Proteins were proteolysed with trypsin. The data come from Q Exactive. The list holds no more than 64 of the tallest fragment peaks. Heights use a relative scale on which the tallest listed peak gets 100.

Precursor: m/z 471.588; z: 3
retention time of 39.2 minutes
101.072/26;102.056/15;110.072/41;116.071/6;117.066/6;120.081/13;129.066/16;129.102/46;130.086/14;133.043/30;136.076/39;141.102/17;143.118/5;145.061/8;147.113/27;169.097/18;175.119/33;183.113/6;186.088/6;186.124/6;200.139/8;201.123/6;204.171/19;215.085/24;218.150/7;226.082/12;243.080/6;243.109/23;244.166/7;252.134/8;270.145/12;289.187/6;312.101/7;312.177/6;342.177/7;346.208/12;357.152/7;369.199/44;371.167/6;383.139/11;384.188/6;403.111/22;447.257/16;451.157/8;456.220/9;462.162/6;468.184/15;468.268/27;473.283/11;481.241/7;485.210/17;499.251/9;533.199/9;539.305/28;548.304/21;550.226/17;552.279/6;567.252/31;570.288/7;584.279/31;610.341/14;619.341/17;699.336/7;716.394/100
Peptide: GANQNVIPATTGAAK
Confidence: confident
Could also be: none
Modifications: none
Molecular formula: C59H101N19O21
Theoretical neutral mass: 1411.7419 Da
Matched intensity: 48%
Bond coverage: 13 of 14
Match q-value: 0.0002
Observed mass: 1411.742 Da
Residues the ladder does not order: G1-A2
Labelled peaks: 147.113 y1 +K | 218.150 y2 +A | 289.187 y3 +A | 346.208 y4 +G | 447.257 y5 +T | 548.304 y6 +T | 619.341 y7 +A | 716.394 y8 +P | 129.066 b2 +GA | 243.109 b3 +N | 371.167 b4 +Q | 485.210 b5 +N | 584.279 b6 +V | 129.102 y1-H2O | 130.086 y1-NH3 | 200.139 y2-H2O | 201.123 y2-NH3 | 226.082 b3-NH3 | 468.184 b5-NH3 | 567.252 b6-NH3 | 101.072 a2 | 252.134 internal-PAT-H2O | 270.145 internal-PAT | 342.177 internal-QNV | 357.152 internal-NQN | 456.220 internal-NQNV | 499.251 internal-PATTGA